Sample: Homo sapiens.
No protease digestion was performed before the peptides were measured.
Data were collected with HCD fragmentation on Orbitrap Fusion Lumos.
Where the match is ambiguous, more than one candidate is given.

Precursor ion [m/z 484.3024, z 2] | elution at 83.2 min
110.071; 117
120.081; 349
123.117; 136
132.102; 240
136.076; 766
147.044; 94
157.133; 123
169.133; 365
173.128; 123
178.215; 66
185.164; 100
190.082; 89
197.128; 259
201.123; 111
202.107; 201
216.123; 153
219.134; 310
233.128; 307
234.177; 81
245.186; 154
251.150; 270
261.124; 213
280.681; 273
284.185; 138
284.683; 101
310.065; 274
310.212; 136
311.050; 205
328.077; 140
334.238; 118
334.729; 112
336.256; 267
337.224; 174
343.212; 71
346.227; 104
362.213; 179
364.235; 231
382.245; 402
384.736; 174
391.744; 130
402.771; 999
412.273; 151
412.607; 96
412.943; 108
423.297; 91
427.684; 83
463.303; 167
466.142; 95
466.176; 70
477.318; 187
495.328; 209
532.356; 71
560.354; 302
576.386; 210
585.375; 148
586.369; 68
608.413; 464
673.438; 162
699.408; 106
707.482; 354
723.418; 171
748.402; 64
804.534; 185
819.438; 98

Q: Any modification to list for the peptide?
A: No, none to report.

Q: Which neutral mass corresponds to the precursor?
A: Result 966.590 Da; calc: (m/z − 1.00728) × 2.

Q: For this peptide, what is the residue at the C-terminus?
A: L/I, that is, leucine or isoleucine.

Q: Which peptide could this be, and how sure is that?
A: YPVIIHLI
Match confidence: 99%
Other possibilities: none found

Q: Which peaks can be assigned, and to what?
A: 110.071 [imm(H)], 132.102 [y1], 136.076 [imm(Y)], 233.128 [a2], 245.186 [y2], 261.124 [b2], 310.212 [int. PVI], 362.213 [b6++], 364.235 [y3-H2O], 382.245 [y3], 402.771 [y7++], 423.297 [int. PVII], 463.303 [int. VIIH], 477.318 [y4-H2O], 495.328 [y4], 560.354 [int. PVIIH], 608.413 [y5], 673.438 [int. PVIIHL], 707.482 [y6], 723.418 [b6], 804.534 [y7]

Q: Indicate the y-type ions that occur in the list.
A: y1, y2, y3, y4, y5, y6 and y7.

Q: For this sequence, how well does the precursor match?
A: We calculate m/z 484.3024, so the error is 0.0 ppm.